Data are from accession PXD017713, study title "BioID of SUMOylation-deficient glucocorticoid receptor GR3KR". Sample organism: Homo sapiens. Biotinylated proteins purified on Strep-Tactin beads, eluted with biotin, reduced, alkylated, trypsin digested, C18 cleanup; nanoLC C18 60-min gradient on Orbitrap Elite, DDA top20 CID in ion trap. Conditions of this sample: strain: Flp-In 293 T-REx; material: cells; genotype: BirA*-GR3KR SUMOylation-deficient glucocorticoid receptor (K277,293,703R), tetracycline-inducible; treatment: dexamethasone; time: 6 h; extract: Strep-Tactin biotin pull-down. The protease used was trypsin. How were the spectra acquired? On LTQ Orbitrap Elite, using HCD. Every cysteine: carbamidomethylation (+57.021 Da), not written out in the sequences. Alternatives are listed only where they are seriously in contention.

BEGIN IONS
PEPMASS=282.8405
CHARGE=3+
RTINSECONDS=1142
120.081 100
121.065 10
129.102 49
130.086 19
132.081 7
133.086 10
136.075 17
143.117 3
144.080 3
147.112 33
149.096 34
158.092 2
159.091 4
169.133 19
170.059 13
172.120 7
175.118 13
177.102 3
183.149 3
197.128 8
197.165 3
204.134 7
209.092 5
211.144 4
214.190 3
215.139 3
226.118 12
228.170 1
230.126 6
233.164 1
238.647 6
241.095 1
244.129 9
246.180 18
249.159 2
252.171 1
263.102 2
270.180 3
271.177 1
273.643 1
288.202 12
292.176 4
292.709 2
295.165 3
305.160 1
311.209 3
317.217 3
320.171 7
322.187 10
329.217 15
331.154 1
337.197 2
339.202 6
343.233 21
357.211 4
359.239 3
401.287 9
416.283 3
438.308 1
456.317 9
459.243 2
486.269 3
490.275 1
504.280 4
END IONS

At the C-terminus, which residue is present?
The residue is lysine (K).

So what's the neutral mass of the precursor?
845.500 Da [(m/z − 1.00728) × 3].

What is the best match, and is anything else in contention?
FDKLPVK (confidence 99%)

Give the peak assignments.
120.081 [imm. F], 129.102 [y1-H2O], 147.112 [y1], 343.233 [y3], 130.086 [y1-NH3], 246.180 [y2], 244.129 [b4-NH3²⁺], 456.317 [y4], 172.120 [y3²⁺], 357.211 [internal DKL], 504.280 [b4], 486.269 [b4-H2O], 263.102 [b2], 292.709 [y5²⁺], 228.170 [y2-H2O], 438.308 [y4-H2O]

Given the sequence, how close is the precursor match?
-1.7 ppm, based on a calculated m/z of 282.8410.